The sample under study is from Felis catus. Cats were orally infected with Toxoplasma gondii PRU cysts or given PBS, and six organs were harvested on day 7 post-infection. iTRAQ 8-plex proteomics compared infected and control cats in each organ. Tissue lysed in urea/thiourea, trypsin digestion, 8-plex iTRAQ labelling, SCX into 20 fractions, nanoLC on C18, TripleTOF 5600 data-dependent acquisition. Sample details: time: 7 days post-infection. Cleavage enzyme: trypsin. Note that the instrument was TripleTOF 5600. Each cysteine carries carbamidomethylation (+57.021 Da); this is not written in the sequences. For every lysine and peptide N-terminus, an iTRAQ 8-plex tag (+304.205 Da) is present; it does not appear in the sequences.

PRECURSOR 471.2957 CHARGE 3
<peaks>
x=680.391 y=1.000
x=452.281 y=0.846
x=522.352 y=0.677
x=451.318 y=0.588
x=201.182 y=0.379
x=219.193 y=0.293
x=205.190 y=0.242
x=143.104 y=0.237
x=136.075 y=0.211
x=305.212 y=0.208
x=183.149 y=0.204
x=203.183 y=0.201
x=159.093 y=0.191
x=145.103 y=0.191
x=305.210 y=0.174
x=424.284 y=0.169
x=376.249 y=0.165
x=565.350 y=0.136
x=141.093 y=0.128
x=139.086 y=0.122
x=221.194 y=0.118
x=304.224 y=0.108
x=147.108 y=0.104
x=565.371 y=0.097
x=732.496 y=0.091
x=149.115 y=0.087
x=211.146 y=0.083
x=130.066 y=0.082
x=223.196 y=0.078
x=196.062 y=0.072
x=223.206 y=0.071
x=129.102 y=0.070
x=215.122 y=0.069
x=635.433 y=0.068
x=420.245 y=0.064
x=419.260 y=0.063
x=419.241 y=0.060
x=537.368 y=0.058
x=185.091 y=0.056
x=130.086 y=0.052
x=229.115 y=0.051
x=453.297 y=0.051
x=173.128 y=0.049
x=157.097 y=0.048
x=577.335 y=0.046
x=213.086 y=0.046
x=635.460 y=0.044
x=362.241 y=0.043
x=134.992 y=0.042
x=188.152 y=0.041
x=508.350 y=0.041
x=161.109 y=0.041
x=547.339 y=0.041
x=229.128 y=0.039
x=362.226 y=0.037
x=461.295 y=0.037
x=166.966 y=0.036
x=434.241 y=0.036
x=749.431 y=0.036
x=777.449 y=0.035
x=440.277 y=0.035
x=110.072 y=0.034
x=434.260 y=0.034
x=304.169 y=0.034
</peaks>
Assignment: FIDPLAK
Confidence: 50%
Not ruled out: FLDPLAK (50%)
Neutral mass: 1410.865 Da
Interpreted peaks (top candidate):
- 451.318: y1+
- 522.352: y2+
- 635.433: y3+
- 732.496: y4+
- 452.281: b1+
- 565.371: b2+
- 680.391: b3+
- 777.449: b4+
- 424.284: a1+
- 537.368: a2+
- 183.149: int. PL-CO
- 185.091: int. DP-CO
- 211.146: int. PL
- 213.086: int. DP
- 305.212: intact tag